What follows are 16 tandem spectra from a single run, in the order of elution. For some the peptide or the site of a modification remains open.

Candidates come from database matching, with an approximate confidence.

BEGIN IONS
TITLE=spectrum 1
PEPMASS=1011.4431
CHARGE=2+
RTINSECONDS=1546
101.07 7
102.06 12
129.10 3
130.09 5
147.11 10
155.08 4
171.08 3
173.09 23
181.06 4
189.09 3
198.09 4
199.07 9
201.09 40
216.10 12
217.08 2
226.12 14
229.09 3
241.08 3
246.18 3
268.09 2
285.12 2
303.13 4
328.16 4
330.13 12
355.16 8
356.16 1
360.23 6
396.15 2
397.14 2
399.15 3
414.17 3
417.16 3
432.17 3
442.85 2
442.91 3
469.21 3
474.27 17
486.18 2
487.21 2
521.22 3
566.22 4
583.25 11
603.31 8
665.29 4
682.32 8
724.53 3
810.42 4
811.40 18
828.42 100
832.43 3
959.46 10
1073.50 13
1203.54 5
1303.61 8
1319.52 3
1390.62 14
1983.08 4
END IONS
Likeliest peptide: AEESSQSTENMPQENNVK
Confidence: confident, 99%
Modifications: none
Molecular formula: C79H128N24O36S
Calculated mass: 2020.8644 Da
Assigned peaks: 101.07 Imm-Q; 102.06 Imm-E; 129.10 y(1)-H2O+; 130.09 y(1)-NH3+; 147.11 y(1)+; 171.08 int(ST-H2O); 173.09 a(2)+; 189.09 int(ST); 198.09 int(SQ-H2O); 199.07 int(ES-H2O); 201.09 b(2)+; 216.10 int(SQ); 217.08 int(ES); 226.12 int(PQ); 229.09 int(NN); 246.18 y(2)+; 285.12 int(SSQ-H2O); 303.13 int(SSQ); 328.16 int(NNV); 330.13 b(3)+; 355.16 int(PQE); 360.23 y(3)+; 399.15 b(4)-H2O+; 417.16 b(4)+; 432.17 int(ESSQ); 469.21 int(PQEN); 474.27 y(4)+; 486.18 b(5)-H2O+; 583.25 int(PQENN); 603.31 y(5)+; 682.32 int(PQENNV); 810.42 y(7)-H2O+; 811.40 y(7)-NH3+; 828.42 y(7)+; 959.46 y(8)+; 1073.50 y(9)+; 1303.61 y(11)+; 1390.62 y(12)+

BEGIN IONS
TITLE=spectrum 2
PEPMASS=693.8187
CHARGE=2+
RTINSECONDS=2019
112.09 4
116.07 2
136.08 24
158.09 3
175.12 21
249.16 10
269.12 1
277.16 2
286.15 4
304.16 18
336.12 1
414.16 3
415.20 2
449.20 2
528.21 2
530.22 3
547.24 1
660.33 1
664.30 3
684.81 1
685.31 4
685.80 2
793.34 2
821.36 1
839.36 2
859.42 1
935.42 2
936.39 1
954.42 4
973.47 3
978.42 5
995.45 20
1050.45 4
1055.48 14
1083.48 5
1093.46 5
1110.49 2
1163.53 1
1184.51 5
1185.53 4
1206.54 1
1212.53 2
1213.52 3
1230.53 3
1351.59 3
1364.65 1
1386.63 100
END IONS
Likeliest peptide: YLDNAQLNEER with a sodium ion in place of a proton (+21.982 Da); the site is not settled
Confidence: fairly confident, 90%
Assigned peaks: 112.09 Imm-R-NH3; 136.08 Imm-Y; 158.09 y(1)-NH3+; 175.12 y(1)+; 249.16 a(2)+; 277.16 b(2)+; 286.15 y(2)-H2O+; 304.16 y(2)+; 414.16 b(3)+; 415.20 y(3)-H2O+; 528.21 b(4)+; 530.22 y(4)-NH3+; 547.24 y(4)+; 660.33 y(5)+; 684.81 parent-H2O++; 685.31 parent-NH3++; 859.42 y(7)+; 954.42 b(8)+; 973.47 y(8)+; 1055.48 a(9)+; 1083.48 b(9)+; 1093.46 y(9)-NH3+; 1110.49 y(9)+; 1206.54 y(10)-NH3+; 1212.53 b(10)+; 1213.52 b(10)+ M+1; 1386.63 parent+

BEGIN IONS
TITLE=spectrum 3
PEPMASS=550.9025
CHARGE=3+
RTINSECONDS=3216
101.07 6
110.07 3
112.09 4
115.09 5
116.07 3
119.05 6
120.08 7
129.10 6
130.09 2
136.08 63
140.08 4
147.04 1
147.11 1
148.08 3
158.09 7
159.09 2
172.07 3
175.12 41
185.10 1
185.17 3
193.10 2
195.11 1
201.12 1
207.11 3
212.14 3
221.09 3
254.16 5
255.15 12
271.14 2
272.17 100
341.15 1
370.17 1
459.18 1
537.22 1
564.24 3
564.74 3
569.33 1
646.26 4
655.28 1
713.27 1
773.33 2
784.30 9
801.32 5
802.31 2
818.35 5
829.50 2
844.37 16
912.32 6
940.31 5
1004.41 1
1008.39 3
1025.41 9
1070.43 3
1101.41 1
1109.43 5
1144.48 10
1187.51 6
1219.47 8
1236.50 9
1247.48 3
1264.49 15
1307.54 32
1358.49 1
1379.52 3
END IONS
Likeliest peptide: unknown

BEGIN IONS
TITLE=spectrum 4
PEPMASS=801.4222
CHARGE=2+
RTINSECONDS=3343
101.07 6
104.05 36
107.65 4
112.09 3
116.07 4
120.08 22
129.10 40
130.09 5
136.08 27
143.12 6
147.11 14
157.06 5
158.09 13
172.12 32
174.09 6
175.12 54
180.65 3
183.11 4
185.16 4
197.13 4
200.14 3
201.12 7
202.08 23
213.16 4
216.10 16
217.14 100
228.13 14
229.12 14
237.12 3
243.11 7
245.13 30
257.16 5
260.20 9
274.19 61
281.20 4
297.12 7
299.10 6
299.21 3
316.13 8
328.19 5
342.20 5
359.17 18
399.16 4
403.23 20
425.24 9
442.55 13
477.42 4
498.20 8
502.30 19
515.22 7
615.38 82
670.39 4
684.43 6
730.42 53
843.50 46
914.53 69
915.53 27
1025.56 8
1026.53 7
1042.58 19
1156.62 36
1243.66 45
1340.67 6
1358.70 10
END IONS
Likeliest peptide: MLNSNQALDIVEVR
Confidence: confident, 99%
Modifications: none
Molecular formula: C67H116N20O23S
Calculated mass: 1600.8243 Da
Assigned peaks: 101.07 Imm-Q; 104.05 Imm-M; 112.09 Imm-R-NH3; 158.09 y(1)-NH3+; 174.09 int(NS-CO); 175.12 y(1)+; 185.16 int(IV-CO); 200.14 int(LN-CO); 201.12 int(LD-CO); 202.08 int(NS); 213.16 int(IV); 217.14 a(2)+; 228.13 int(LN); 229.12 int(LD); 243.11 int(NQ); 245.13 b(2)+; 257.16 y(2)-NH3+; 274.19 y(2)+; 316.13 int(NSN); 328.19 int(DIV); 342.20 int(LDI); 359.17 b(3)+; 403.23 y(3)+; 502.30 y(4)+; 615.38 y(5)+; 730.42 y(6)+; 843.50 y(7)+; 914.53 y(8)+; 1025.56 y(9)-NH3+; 1042.58 y(9)+; 1156.62 y(10)+; 1243.66 y(11)+; 1340.67 y(12)-NH3+

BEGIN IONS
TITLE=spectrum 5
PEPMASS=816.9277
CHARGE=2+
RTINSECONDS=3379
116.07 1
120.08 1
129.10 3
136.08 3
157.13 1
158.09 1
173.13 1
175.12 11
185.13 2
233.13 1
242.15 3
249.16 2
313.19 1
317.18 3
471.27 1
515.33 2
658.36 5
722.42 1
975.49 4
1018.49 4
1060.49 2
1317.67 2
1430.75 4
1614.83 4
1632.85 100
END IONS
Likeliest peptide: IAGAWVPGQSENLLR plus a sodium ion in place of a proton (+21.982 Da), site not determined
Confidence: tentative, 40%
Could also be: something else (tentative, 60%)
Assigned peaks: 157.13 a(2)+; 158.09 y(1)-NH3+; 175.12 y(1)+; 185.13 b(2)+; 242.15 b(3)+; 313.19 b(4)+; 515.33 y(4)+; 1018.49 y(9)-NH3+; 1632.85 parent+

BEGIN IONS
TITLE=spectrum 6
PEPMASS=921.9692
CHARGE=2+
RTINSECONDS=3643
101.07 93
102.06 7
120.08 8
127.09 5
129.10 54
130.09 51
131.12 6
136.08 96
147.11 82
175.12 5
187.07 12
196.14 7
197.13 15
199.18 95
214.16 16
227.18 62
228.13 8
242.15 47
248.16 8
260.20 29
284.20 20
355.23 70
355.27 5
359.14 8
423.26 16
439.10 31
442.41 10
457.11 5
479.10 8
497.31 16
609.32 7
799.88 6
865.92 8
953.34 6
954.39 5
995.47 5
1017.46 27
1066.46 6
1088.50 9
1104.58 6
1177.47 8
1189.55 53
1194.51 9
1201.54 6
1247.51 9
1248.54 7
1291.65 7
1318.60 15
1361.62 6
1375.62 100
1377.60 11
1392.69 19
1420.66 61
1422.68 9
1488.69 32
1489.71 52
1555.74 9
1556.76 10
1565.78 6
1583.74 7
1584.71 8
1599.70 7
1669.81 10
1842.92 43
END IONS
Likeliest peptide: unknown

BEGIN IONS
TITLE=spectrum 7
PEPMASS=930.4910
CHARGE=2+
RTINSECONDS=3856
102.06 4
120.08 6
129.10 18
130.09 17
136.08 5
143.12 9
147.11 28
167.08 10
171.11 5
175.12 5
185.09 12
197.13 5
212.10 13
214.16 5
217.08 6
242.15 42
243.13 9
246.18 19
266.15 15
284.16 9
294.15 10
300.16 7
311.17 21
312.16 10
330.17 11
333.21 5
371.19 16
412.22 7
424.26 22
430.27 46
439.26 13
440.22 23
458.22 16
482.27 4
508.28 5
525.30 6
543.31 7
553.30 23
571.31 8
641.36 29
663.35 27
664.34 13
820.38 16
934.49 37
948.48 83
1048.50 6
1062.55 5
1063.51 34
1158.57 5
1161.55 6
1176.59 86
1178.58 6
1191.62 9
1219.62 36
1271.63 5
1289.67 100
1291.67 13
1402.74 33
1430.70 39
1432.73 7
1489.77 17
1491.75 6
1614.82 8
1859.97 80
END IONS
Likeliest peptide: AGIESIIIDGVEPNPSVK plus a sodium ion in place of a proton (+21.982 Da), site not determined
Confidence: fairly confident, 90%
Assigned peaks: 102.06 Imm-E; 129.10 y(1)-H2O+; 130.09 y(1)-NH3+; 143.12 int(GI-CO); 147.11 y(1)+; 167.08 int(PS-H2O); 171.11 int(GI); 185.09 int(PS); 212.10 int(PN); 214.16 a(3)+; 217.08 int(ES); 242.15 b(3)+; 243.13 int(IE); 246.18 y(2)+; 266.15 int(PSV-H2O); 284.16 int(PSV); 300.16 int(GIE); 312.16 int(IES-H2O); 330.17 int(IES); 333.21 y(3)+; 371.19 b(4)+; 430.27 y(4)+; 440.22 b(5)-H2O+; 458.22 b(5)+; 543.31 a(6)+; 553.30 b(6)-H2O+; 571.31 b(6)+; 641.36 y(6)+; 948.48 y(9)+; 1063.51 y(10)+; 1158.57 y(11)-H2O+; 1176.59 y(11)+; 1191.62 a(12)+; 1219.62 b(12)+; 1289.67 y(12)+; 1402.74 y(13)+; 1430.70 b(14)+; 1489.77 y(14)+; 1614.82 b(16)+; 1859.97 parent+

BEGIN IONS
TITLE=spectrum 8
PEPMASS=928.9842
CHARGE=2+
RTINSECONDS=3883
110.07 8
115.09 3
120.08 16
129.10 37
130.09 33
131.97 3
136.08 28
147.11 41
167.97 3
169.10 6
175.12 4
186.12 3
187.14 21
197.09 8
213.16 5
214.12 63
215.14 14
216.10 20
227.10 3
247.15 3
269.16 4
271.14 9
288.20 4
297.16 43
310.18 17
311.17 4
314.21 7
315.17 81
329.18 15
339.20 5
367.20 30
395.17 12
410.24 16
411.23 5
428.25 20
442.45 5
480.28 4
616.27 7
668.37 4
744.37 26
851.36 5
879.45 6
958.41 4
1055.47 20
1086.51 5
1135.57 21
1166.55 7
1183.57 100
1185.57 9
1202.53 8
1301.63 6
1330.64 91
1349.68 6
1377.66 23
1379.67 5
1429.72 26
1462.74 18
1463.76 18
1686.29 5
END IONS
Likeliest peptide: VNTLVFPNLDAGNIGYK + a sodium ion in place of a proton (+21.982 Da) (site open)
Confidence: fairly confident, 90%
Assigned peaks: 120.08 Imm-F; 129.10 y(1)-H2O+; 130.09 y(1)-NH3+; 136.08 Imm-Y; 147.11 y(1)+; 186.12 a(2)+; 187.14 int(TL-CO); 197.09 b(2)-NH3+; 213.16 int(LV); 214.12 b(2)+; 215.14 int(TL); 216.10 int(NT); 247.15 int(VF); 297.16 b(3)-H2O+; 310.18 y(2)+; 311.17 int(NTL-H2O); 315.17 b(3)+; 329.18 int(NTL); 367.20 y(3)+; 410.24 b(4)-H2O+; 411.23 b(4)-NH3+; 428.25 b(4)+; 480.28 y(4)+; 879.45 y(16)++; 1135.57 b(10)+; 1166.55 y(11)-NH3+; 1183.57 y(11)+; 1330.64 y(12)+; 1429.72 y(13)+

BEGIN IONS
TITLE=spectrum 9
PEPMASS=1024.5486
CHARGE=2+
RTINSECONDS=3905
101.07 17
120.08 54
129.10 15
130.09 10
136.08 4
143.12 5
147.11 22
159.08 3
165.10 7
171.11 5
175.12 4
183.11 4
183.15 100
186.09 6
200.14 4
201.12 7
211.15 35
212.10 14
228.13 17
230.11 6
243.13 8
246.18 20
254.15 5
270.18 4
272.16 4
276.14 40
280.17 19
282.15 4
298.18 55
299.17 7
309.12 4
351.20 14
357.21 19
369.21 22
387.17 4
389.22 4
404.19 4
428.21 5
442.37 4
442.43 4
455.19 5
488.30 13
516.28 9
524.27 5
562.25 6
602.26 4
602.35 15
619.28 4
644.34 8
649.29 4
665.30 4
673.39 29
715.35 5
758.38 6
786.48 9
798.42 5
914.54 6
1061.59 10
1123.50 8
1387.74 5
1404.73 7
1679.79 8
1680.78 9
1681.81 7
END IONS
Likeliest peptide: PISAFQNTQFQLANLEVK
Confidence: confident, 99%
Modifications: none
Molecular formula: C93H146N24O28
Calculated mass: 2047.0738 Da
Assigned peaks: 101.07 Imm-Q; 120.08 Imm-F; 129.10 y(1)-H2O+; 130.09 y(1)-NH3+; 147.11 y(1)+; 159.08 int(SA); 183.11 int(IS-H2O); 183.15 a(2)+; 186.09 int(AN); 200.14 int(NL-CO); 201.12 int(IS); 211.15 b(2)+; 212.10 int(TQ-H2O); 228.13 int(NL); 230.11 int(TQ); 243.13 int(LE); 246.18 y(2)+; 254.15 int(ISA-H2O); 270.18 a(3)+; 272.16 int(ISA); 276.14 int(FQ); 280.17 b(3)-H2O+; 298.18 b(3)+; 351.20 b(4)-H2O+; 357.21 y(3)-H2O+; 369.21 b(4)+; 389.22 int(FQL); 404.19 int(QFQ); 428.21 int(ANLE); 488.30 y(4)+; 516.28 b(5)+; 602.35 y(5)+; 644.34 b(6)+; 673.39 y(6)+; 758.38 b(7)+; 786.48 y(7)+; 914.54 y(8)+; 1061.59 y(9)+; 1387.74 y(12)-NH3+; 1404.73 y(12)+

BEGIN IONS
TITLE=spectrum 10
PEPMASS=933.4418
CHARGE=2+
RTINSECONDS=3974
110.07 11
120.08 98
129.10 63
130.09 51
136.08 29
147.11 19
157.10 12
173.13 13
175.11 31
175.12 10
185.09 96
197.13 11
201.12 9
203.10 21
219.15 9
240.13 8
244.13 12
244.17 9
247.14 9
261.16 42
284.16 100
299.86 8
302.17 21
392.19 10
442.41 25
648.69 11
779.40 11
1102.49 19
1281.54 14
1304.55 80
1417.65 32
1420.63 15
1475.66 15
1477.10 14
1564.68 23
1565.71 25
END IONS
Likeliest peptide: TTVFLSDINNFAEMNK and a sodium ion in place of a proton (+21.982 Da), position not fixed by the fragments
Confidence: fairly confident, 90%
Assigned peaks: 120.08 Imm-F; 129.10 y(1)-H2O+; 130.09 y(1)-NH3+; 147.11 y(1)+; 173.13 int(TV-CO); 175.11 a(2)+; 185.09 b(2)-H2O+; 201.12 int(TV); 203.10 b(2)+; 219.15 int(VF-CO); 244.13 y(2)-NH3+; 247.14 int(VF); 261.16 y(2)+; 284.16 b(3)-H2O+; 302.17 b(3)+; 392.19 y(3)+; 1102.49 y(9)+; 1304.55 y(11)+; 1417.65 y(12)+

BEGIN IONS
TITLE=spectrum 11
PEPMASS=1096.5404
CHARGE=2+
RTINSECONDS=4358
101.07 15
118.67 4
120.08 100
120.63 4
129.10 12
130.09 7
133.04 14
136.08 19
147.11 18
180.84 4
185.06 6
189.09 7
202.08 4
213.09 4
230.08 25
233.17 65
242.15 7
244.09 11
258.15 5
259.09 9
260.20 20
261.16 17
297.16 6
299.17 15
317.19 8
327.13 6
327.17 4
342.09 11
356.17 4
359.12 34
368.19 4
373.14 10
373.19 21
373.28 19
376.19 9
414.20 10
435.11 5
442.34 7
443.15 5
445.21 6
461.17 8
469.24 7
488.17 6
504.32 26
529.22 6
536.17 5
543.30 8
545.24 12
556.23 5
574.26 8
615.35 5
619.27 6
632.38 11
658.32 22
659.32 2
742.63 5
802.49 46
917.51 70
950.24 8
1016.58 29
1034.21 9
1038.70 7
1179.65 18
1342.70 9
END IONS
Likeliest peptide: FIDNEETYYVN(+0.98)GIQMLLK picked at isotope +1
Confidence: fairly confident, 90%
Modifications: deamidation on N11
Molecular formula: C100H151N21O32S
Calculated mass: 2190.0555 Da
Assigned peaks: 101.07 Imm-Q; 120.08 Imm-F; 129.10 y(1)-H2O+; 130.09 y(1)-NH3+; 136.08 Imm-Y; 147.11 y(1)+; 202.08 int(DN-CO); 230.08 int(DN); 233.17 a(2)+; 242.15 int(IQ); 244.09 int(NE); 259.09 int(EE); 260.20 y(2)+; 261.16 b(2)+; 299.17 int(GIQ); 327.13 int(YY); 359.12 int(DNE); 373.14 int(NEE); 373.19 int(IQM); 373.28 y(3)+; 376.19 b(3)+; 414.20 int(N(+0.98)GIQ); 488.17 int(DNEE); 504.32 y(4)+; 615.35 y(5)-NH3+; 619.27 b(5)+; 632.38 y(5)+; 802.49 y(7)+; 917.51 y(8)+; 1016.58 y(9)+; 1179.65 y(10)+; 1342.70 y(11)+

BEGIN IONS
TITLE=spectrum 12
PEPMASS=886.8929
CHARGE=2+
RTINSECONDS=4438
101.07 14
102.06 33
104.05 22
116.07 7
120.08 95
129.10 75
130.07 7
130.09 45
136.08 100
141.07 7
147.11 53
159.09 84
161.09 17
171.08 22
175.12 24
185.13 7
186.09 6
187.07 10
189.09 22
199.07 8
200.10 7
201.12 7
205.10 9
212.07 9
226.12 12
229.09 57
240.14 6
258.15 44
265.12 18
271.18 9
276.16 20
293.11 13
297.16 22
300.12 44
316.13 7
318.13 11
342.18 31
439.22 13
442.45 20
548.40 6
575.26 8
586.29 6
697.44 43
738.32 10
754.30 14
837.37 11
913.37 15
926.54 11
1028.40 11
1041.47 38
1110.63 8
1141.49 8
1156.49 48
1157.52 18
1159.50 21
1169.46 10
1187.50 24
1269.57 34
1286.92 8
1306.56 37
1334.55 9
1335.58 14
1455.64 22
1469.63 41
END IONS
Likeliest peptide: TSEWLDGFASAFYEK and a sodium ion in place of a proton (+21.982 Da), position not fixed by the fragments
Confidence: fairly confident, 90%
Assigned peaks: 102.06 Imm-E; 120.08 Imm-F; 129.10 y(1)-H2O+; 130.09 y(1)-NH3+; 136.08 Imm-Y; 147.11 y(1)+; 159.09 Imm-W; 161.09 a(2)+; 171.08 b(2)-H2O+; 189.09 b(2)+; 205.10 int(GF); 258.15 y(2)-H2O+; 265.12 int(YE-CO); 276.16 y(2)+; 293.11 int(YE); 300.12 b(3)-H2O+; 316.13 int(EW); 318.13 b(3)+; 439.22 y(3)+; 586.29 y(4)+; 754.30 b(6)+; 1156.49 y(10)+; 1159.50 a(11)+; 1187.50 b(11)+; 1269.57 y(11)+; 1334.55 b(12)+; 1455.64 y(12)+

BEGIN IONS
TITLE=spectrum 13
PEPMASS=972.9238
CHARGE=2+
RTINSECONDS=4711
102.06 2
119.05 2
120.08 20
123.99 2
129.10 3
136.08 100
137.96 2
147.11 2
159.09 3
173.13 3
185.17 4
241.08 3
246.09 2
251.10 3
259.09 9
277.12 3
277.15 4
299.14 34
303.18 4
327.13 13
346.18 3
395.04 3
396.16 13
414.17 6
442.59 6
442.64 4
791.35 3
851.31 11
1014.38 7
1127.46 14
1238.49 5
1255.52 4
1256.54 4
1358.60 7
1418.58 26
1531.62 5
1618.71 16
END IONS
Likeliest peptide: YYSLYQLYGQGYFEE, carrying a sodium ion in place of a proton (+21.982 Da) at an undetermined site
Confidence: fairly confident, 90%
Assigned peaks: 102.06 Imm-E; 120.08 Imm-F; 136.08 Imm-Y; 251.10 int(YS); 299.14 a(2)+; 327.13 b(2)+; 396.16 b(3)-H2O+; 414.17 b(3)+; 851.31 y(7)+; 1014.38 y(8)+; 1127.46 y(9)+; 1238.49 y(10)-NH3+; 1255.52 y(10)+; 1256.54 y(10)+ M+1; 1418.58 y(11)+; 1618.71 y(13)+

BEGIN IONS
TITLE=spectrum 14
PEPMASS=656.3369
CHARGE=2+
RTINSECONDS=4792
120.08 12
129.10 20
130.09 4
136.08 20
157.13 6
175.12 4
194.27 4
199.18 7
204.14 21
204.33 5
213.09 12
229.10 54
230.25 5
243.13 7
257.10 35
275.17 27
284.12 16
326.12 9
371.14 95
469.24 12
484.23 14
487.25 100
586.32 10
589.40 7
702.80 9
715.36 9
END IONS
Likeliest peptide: C(+39.99)LNLLEVPDAGK
Confidence: leaning, 75%
Could also be: something else (doubtful, 25%)
Assigned peaks: 129.10 y(1)-H2O+; 130.09 y(1)-NH3+; 204.14 y(2)+; 213.09 int(PD); 229.10 a(2)+; 243.13 int(LE); 257.10 b(2)+; 275.17 y(3)+; 284.12 int(PDA); 371.14 b(3)+; 469.24 y(5)-H2O+; 484.23 b(4)+; 487.25 y(5)+; 586.32 y(6)+; 715.36 y(7)+

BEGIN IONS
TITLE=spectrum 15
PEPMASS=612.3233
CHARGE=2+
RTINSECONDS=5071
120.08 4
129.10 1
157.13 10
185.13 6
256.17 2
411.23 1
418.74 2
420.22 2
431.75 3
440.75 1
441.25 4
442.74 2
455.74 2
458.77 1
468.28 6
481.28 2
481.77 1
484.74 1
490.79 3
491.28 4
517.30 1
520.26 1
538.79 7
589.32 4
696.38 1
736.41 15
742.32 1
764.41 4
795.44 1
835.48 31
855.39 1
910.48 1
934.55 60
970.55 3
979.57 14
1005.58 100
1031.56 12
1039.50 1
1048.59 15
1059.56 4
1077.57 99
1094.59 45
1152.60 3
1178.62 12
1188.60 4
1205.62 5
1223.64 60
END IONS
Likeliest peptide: ALALLPFVVNE, carrying a calcium ion in place of two protons (+37.947 Da) at an undetermined site
Confidence: tentative, 40%
Could also be: something else (tentative, 60%)
Assigned peaks: 120.08 Imm-F; 157.13 a(2)+; 185.13 b(2)+; 256.17 b(3)+; 742.32 y(6)+; 855.39 y(7)+; 1039.50 y(9)+; 1152.60 y(10)+; 1223.64 parent+

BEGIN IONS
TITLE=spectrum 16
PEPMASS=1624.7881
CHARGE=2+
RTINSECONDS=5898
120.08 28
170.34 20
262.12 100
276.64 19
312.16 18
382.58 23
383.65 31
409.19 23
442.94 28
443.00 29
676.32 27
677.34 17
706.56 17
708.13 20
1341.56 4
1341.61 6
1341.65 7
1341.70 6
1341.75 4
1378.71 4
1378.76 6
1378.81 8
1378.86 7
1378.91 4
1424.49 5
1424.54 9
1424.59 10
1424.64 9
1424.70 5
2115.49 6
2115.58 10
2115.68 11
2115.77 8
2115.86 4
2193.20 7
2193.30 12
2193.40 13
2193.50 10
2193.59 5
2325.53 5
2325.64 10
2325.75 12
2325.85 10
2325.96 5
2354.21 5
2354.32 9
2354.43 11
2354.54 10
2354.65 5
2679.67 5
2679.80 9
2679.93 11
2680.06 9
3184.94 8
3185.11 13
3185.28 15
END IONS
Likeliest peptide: FNFLYGDVFPIPDVMVSEMGSLIGTDGQAK picked at isotope +1
Confidence: tentative, 55%
Could also be: something else (tentative, 45%)
Assigned peaks: 120.08 Imm-F; 262.12 b(2)+; 312.16 int(PDV); 409.19 b(3)+; 676.32 y(7)+

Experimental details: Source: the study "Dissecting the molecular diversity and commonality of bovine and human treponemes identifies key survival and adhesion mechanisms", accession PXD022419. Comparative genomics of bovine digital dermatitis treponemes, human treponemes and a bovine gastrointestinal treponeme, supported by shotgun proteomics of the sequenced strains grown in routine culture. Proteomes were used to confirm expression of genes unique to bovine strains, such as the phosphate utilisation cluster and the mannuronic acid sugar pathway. Sample details: material: cell pellet. Protease: trypsin. The experiment used Q Exactive as its mass spectrometer.